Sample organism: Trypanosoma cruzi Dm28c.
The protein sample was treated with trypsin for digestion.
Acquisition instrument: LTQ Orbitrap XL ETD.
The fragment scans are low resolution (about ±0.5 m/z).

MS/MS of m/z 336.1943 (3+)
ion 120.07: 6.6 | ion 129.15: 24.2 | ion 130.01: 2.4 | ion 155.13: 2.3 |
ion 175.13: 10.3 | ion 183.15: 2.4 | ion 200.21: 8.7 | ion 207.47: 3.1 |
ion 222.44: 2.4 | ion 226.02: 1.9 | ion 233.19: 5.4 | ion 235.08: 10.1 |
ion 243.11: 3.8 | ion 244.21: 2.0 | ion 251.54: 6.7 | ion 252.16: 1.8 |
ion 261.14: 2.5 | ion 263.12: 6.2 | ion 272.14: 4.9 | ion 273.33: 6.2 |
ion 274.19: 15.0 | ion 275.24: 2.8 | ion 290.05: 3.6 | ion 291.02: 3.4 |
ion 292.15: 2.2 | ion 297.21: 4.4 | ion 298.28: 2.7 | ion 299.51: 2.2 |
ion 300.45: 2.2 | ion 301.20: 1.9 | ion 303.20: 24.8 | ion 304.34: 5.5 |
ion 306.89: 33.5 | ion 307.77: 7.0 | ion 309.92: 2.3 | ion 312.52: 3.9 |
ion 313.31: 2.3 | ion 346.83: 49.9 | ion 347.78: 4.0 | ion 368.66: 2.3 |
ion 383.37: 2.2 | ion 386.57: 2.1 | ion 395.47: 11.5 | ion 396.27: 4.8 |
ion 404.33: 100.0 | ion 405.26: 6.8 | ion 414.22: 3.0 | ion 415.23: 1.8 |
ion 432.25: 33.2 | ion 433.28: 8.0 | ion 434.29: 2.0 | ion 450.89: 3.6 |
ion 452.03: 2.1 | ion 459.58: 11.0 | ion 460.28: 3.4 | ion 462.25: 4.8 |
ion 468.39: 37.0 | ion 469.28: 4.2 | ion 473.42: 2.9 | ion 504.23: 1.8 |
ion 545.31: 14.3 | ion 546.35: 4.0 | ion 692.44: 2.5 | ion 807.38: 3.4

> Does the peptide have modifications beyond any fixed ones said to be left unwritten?
Negative.

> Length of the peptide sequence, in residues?
It has 8 residues.

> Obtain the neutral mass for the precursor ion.
1005.561 Da; that is (m/z − 1.00728) times 3.

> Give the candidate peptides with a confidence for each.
{"AKDFLEKR": "99%"}

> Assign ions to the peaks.
y6(2+) 404.33, y5(2+) 346.83, y7(2+) 468.39, y3 432.25, y2 303.20, y4 545.31, y6-H2O(2+) 395.47, y7-H2O(2+) or y7-NH3(2+) 459.58, y1 175.13, b2 200.21, y3 13C 433.28, immonium F 120.07, y4(2+) 273.33, b4 462.25, y4 13C 546.35, y6 807.38, y3-H2O 414.22, y5 692.44, b2-NH3 183.15

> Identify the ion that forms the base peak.
m/z 404.33, ion y6(2+), the last 6 residues (DFLEKR), charge 2+.